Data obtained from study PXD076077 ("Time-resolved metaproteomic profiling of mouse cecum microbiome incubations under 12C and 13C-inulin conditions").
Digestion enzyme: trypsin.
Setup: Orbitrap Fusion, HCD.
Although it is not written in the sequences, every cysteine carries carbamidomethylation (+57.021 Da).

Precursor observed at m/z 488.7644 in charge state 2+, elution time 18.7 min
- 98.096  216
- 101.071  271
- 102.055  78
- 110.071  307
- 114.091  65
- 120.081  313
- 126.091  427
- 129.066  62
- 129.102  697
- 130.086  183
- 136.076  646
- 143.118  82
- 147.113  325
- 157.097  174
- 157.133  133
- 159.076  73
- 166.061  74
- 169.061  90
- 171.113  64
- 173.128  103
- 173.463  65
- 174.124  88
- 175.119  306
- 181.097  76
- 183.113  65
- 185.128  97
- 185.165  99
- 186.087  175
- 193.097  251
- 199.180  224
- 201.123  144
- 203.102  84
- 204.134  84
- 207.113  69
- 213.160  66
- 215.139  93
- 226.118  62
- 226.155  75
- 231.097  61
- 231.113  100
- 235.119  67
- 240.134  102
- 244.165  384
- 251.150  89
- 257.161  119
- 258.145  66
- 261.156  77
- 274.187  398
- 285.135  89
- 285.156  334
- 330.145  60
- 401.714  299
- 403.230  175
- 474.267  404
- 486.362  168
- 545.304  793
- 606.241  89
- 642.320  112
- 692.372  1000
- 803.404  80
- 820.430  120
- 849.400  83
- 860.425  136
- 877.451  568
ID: VGQFAAEVR (0.99)
Modified residues: none
Formula: C43H69N13O13
Intensity explained: 52%
Measured neutral mass: 975.514 Da
What each peak is: imm(Q) 101.071, imm(E) 102.055, imm(F) 120.081, a2 129.102, b2 157.097, y1 175.119, int. GQ 186.087, a3 257.161, y2 274.187, b3 285.156, y7-18^2 401.714, y3 403.230, y4 474.267, y5 545.304, y6 692.372, y7-17 803.404, y7 820.430, y8-17 860.425, y8 877.451